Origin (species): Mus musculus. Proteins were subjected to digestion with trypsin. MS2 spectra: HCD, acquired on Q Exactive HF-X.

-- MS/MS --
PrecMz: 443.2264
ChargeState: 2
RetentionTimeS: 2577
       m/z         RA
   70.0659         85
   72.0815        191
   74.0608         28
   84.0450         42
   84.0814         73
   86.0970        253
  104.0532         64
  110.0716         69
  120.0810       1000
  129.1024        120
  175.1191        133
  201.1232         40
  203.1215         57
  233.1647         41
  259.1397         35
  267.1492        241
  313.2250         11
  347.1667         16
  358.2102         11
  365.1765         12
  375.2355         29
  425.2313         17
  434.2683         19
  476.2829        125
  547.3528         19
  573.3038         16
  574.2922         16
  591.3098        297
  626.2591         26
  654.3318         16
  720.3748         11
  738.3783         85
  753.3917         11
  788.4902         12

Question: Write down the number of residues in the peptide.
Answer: 7 residues.

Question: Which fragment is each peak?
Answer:
m/z 72.0815: Imm-V
m/z 74.0608: Imm-T
m/z 120.0810: Imm-F
m/z 175.1191: y1
m/z 201.1232: TV internal
m/z 259.1397: y2-NH3
m/z 267.1492: a2
m/z 358.2102: y3-NH3
m/z 375.2355: y3
m/z 476.2829: y4
m/z 573.3038: y5-H2O
m/z 591.3098: y5
m/z 720.3748: y6-H2O
m/z 738.3783: y6

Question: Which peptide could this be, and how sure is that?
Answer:
- FFDTVTR (prob. 99%)

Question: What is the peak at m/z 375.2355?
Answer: m/z: 375.2355 | Ion: y3 | Description: the last 3 residues (VTR), charge 1+

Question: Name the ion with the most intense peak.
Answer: Peak m/z 120.0810 -> Imm-F: the immonium ion of phenylalanine.

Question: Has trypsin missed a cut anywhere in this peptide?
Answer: No site was missed.

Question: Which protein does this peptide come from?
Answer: Nuclear exosome regulator NRDE2 (Nrde2, Q80XC6), residues 1028 to 1034.